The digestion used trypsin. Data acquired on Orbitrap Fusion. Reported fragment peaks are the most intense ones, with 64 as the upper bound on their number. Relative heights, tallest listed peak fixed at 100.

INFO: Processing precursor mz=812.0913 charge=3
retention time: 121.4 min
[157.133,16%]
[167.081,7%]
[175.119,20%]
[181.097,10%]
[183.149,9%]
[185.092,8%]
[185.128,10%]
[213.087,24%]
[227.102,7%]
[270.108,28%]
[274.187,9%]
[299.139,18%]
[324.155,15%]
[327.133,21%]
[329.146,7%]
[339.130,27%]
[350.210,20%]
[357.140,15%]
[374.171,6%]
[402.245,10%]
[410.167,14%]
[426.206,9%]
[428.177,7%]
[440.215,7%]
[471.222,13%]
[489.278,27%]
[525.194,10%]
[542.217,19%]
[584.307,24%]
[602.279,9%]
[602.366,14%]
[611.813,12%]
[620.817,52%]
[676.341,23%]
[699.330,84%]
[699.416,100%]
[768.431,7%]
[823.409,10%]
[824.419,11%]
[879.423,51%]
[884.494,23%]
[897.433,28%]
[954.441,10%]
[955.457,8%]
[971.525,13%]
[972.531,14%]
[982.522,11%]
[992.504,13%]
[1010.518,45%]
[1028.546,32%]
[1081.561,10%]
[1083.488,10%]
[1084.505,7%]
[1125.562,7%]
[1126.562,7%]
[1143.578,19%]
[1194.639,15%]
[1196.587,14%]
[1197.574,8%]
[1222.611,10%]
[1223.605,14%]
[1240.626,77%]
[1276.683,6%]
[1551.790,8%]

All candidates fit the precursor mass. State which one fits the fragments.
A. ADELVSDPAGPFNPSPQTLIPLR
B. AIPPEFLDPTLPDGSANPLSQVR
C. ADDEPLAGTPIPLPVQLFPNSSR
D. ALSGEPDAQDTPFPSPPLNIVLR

Answer: B
Matched b and y ions: 1 for A, 18 for B, 1 for C and 3 for D.

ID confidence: 0.99
Peak identities: 157.13 -> a2, 175.12 -> y1, 185.09 -> DP-28 internal, 185.13 -> b2, 213.09 -> DP internal, 227.10 -> PE internal, 270.11 -> PDG internal, 274.19 -> y2, 324.16 -> PPE internal, 350.21 -> y6(2+), 357.14 -> PDGS internal, 374.17 -> PEF internal, 402.25 -> y3, 428.18 -> PDGSA internal, 471.22 -> PPEF internal, 489.28 -> y4, 542.22 -> PDGSAN internal, 584.31 -> PPEFL internal, 602.28 -> PEFLD internal, 602.37 -> y5, 611.81 -> y12-18(2+), 620.82 -> y12(2+), 699.33 -> PPEFLD internal, 699.42 -> y6, 768.43 -> b7, 884.49 -> y8, 971.53 -> y9, 972.53 -> y9 iso1, 1028.55 -> y10, 1081.56 -> b10, 1125.56 -> y21(2+), 1143.58 -> y11, 1194.64 -> b11, 1222.61 -> y12-18, 1223.61 -> y12-17, 1240.63 -> y12